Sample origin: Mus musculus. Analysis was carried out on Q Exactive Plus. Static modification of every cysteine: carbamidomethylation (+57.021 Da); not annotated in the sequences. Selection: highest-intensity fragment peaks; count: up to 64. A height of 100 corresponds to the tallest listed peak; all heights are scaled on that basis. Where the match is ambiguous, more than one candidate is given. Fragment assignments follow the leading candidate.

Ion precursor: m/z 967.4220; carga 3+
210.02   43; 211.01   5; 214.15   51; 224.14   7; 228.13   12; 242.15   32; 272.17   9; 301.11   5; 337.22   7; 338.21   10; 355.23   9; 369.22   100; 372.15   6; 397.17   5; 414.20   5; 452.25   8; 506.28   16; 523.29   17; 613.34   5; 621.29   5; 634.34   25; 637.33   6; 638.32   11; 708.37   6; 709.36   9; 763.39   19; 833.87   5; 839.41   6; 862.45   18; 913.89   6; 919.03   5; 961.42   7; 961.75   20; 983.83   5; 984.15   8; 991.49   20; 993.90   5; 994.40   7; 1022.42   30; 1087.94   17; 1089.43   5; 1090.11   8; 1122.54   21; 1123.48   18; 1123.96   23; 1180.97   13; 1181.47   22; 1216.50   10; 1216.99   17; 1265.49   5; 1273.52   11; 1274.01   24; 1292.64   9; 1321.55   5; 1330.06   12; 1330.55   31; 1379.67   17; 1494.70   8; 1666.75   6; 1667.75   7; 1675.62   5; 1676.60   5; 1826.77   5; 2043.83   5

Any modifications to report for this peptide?
No, there is none to report.

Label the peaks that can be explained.
214.15 → a(2)
224.14 → b(2)-H2O
228.13 → internal-LN
242.15 → b(2)
272.17 → y(2)
301.11 → internal-NAD
337.22 → b(3)-H2O
338.21 → b(3)-NH3
355.23 → b(3)
369.22 → y(3)
372.15 → internal-NADA
414.20 → internal-LNAD
452.25 → b(4)-NH3
506.28 → y(4)
523.29 → b(5)-NH3
634.34 → y(6)
637.33 → b(6)-H2O
638.32 → b(6)-NH3
708.37 → b(7)-H2O
709.36 → b(7)-NH3
763.39 → y(7)
833.87 → y(16)++
839.41 → b(8)-H2O
862.45 → y(8)
913.89 → y(17)++
961.42 → precursor-H2O+++
961.75 → precursor-NH3+++
991.49 → y(9)
993.90 → y(18)++
994.40 → y(18)++ iso1
1022.42 → y(19)++
1087.94 → y(20)++
1122.54 → y(10)
1180.97 → y(22)++
1181.47 → y(22)++ iso1
1216.50 → y(23)++
1216.99 → y(23)++ iso1
1273.52 → y(24)++
1274.01 → y(24)++ iso1
1292.64 → y(12)
1321.55 → y(25)-NH3++
1330.06 → y(25)++
1330.55 → y(25)++ iso1
1379.67 → y(13)
1494.70 → y(14)
1666.75 → y(16)
1667.75 → y(16) iso1
1826.77 → y(17)
2043.83 → y(19)

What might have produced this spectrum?
- QILNADAMGCCGDDSGLMEVEGAHPPR (very strong)

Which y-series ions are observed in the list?
y2, y3, y4, y6, y7, y8, y9, y10, y12, y13, y14, y16, y17, y18, y19, y20, y22, y23, y24 and y25.